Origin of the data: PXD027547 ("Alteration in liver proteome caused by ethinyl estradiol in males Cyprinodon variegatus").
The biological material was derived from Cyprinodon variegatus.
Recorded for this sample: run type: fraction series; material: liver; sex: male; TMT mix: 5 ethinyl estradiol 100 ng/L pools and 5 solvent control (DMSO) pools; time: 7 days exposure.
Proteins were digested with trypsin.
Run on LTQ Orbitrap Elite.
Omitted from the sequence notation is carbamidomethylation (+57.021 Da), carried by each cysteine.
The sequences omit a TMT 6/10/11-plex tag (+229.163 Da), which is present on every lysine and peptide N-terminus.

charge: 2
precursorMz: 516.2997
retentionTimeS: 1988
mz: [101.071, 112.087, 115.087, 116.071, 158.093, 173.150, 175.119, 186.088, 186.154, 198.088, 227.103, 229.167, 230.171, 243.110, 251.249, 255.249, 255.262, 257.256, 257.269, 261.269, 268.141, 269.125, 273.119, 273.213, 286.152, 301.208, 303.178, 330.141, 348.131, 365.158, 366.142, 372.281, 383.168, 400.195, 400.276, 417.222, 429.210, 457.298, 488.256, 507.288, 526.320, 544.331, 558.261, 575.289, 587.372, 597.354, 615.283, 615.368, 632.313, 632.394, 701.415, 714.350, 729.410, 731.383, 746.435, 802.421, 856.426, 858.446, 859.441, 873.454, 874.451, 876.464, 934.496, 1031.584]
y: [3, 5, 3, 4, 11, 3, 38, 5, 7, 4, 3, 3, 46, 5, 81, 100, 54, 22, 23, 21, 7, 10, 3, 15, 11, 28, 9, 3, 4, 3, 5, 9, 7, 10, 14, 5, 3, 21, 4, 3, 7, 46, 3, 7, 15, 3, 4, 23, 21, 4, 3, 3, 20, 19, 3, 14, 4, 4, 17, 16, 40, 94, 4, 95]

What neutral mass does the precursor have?
A neutral mass of 1030.585 Da follows from (m/z − 1.00728) × 2.

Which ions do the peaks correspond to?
{"175.119": "y1+ +R", "303.178": "y2+ +Q", "417.222": "y3+ +N", "488.256": "y4+ +A", "575.289": "y5+ +S", "632.313": "y6+ +G", "731.383": "y7+ +V", "301.208": "b1+ +A", "400.276": "b2+ +V", "457.298": "b3+ +G", "544.331": "b4+ +S", "615.368": "b5+ +A", "729.410": "b6+ +N", "158.093": "y1-NH3+", "286.152": "y2-NH3+", "400.195": "y3-NH3+", "558.261": "y5-NH3+", "615.283": "y6-NH3+", "714.350": "y7-NH3+", "526.320": "b4-H2O+", "597.354": "b5-H2O+", "273.213": "a1+", "372.281": "a2+", "587.372": "a5+", "701.415": "a6+", "507.288": "prec-H2O++", "1031.584": "prec+", "273.119": "int. SAN", "330.141": "int. GSAN", "101.071": "imm(Q)", "112.087": "imm(R-NH3)", "230.171": "intact tag"}

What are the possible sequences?
AVGSANQR 90%

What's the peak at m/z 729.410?
The peak at m/z 729.410 is assigned to b6+, which represents the first 6 residues (AVGSAN), charge 1+.

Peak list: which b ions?
b1, b2, b3, b4, b5 and b6.

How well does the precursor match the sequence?
The calculated m/z equals 516.2934; accordingly, the error equals +12.2 ppm.